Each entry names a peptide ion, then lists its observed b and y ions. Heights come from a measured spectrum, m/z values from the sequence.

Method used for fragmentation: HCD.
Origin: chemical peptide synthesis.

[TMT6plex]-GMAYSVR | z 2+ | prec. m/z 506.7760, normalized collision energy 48
175.119, 100 = y1
274.187, 11 = y2
287.192, 27 = b1
361.219, 6 = y3
418.232, 49 = b2
489.269, 73 = b3
524.283, 4 = y4
595.320, 4 = y5
652.333, 25 = b4
726.360, 2 = y6
739.365, 8 = b5

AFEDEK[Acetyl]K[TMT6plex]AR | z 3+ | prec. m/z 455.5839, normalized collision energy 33
175.119, 4 = y1
219.113, 7 = b2
246.156, 2 = y2
302.211, 2 = y3^2
387.263, 6 = y4^2
451.785, 18 = y5^2
509.298, 35 = y6^2
573.819, 100 = y7^2
647.354, 18 = y8^2

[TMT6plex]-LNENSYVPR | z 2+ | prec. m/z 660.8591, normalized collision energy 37
175.119, 55 = y1
272.172, 79 = y2
343.254, 53 = b1
371.240, 11 = y3
457.297, 25 = b2
534.303, 10 = y4
586.340, 36 = b3
621.336, 16 = y5
700.383, 29 = b4
735.378, 41 = y6
787.415, 100 = b5
950.478, 100 = b6
978.464, 63 = y8
1049.547, 62 = b7

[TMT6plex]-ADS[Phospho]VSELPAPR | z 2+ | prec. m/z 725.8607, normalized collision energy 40
175.119, 65 = y1
272.172, 46 = y2
301.207, 44 = b1
343.209, 7 = y3
416.234, 100 = b2
440.262, 66 = y4
553.346, 95 = y5
682.388, 11 = y6
769.420, 24 = y7
868.489, 19 = y8
898.376, 9 = b6

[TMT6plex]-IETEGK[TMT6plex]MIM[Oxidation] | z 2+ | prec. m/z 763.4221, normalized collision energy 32
166.053, 4 = y1
279.137, 2 = y2
343.254, 43 = b1
472.297, 45 = b2
558.837, 40 = b6^2
573.345, 13 = b3
624.357, 98 = b7^2
680.899, 100 = b8^2
702.387, 30 = b4
759.409, 9 = b5
824.457, 9 = y5
953.500, 4 = y6
1054.547, 6 = y7
1183.590, 9 = y8

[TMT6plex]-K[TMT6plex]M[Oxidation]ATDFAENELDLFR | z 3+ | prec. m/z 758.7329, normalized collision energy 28
175.119, 21 = y1
294.218, 5 = b1^2
322.187, 3 = y2
367.735, 4 = b2^2
403.254, 8 = b3^2
435.271, 75 = y3
453.778, 9 = b4^2
511.291, 100 = b5^2
550.298, 5 = y4
584.825, 23 = b6^2
620.344, 20 = b7^2
663.382, 17 = y5
684.865, 27 = b8^2
741.887, 10 = b9^2
792.425, 7 = y6
806.408, 28 = b10^2
862.950, 8 = b11^2
906.468, 14 = y7
920.464, 65 = b12^2
977.006, 12 = b13^2
1035.510, 12 = y8
1050.540, 6 = b14^2
1106.548, 12 = y9
1253.616, 31 = y10
1368.643, 4 = y11

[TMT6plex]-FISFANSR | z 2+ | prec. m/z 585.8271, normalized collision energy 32
175.119, 50 = y1
262.151, 7 = y2
376.194, 4 = y3
377.239, 63 = b1
447.231, 9 = y4
490.323, 36 = b2
577.355, 62 = b3
594.299, 16 = y5
681.331, 62 = y6
724.423, 69 = b4
794.416, 100 = y7
795.460, 90 = b5
909.503, 57 = b6
996.535, 35 = b7

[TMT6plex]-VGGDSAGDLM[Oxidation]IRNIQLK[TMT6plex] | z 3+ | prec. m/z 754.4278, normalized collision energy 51
329.239, 47 = b1
376.276, 61 = y1
386.260, 33 = b2
443.282, 30 = b3
489.360, 40 = y2
558.308, 100 = b4
617.418, 16 = y3
645.341, 47 = b5
716.378, 14 = b6
730.502, 7 = y4
773.399, 11 = b7
844.545, 7 = y5
888.426, 90 = b8
1001.510, 11 = b9

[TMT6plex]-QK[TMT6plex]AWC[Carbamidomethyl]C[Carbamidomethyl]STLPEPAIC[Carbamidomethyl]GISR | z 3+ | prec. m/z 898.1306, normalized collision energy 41
175.119, 26 = y1
262.151, 6 = y2
358.229, 23 = b1
393.766, 29 = b3^2
432.257, 16 = y4
437.234, 7 = y8^2
486.805, 23 = b4^2
566.820, 38 = b5^2
592.287, 23 = y5
646.836, 41 = b6^2
690.352, 44 = b7^2
705.371, 18 = y6
715.487, 17 = b2
740.876, 27 = b8^2
776.408, 16 = y7
786.524, 17 = b3
797.418, 6 = b9^2
873.461, 100 = y8
910.465, 5 = b11^2
1002.504, 9 = y9
1099.556, 74 = y10
1212.641, 6 = y11

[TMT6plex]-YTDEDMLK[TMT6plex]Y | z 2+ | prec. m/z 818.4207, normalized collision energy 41
393.234, 22 = b1
494.281, 9 = b2
539.339, 23 = y2
609.308, 41 = b3
652.423, 11 = y3
727.884, 3 = b8^2
738.351, 10 = b4
783.464, 18 = y4
853.378, 100 = b5
898.491, 4 = y5
984.418, 26 = b6
1027.533, 8 = y6
1097.502, 14 = b7
1142.560, 4 = y7
1243.608, 5 = y8

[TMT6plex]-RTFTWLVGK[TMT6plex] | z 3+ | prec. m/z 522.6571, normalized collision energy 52
193.639, 12 = b1^2
244.163, 12 = b2^2
317.697, 6 = b3^2
368.221, 11 = b4^2
376.276, 25 = y1
386.271, 17 = b1
433.297, 100 = y2
461.261, 6 = b5^2
487.319, 4 = b2
517.803, 1 = b6^2
532.366, 40 = y3
634.387, 7 = b3
645.450, 9 = y4
735.435, 12 = b4
921.514, 4 = b5
1034.599, 1 = b6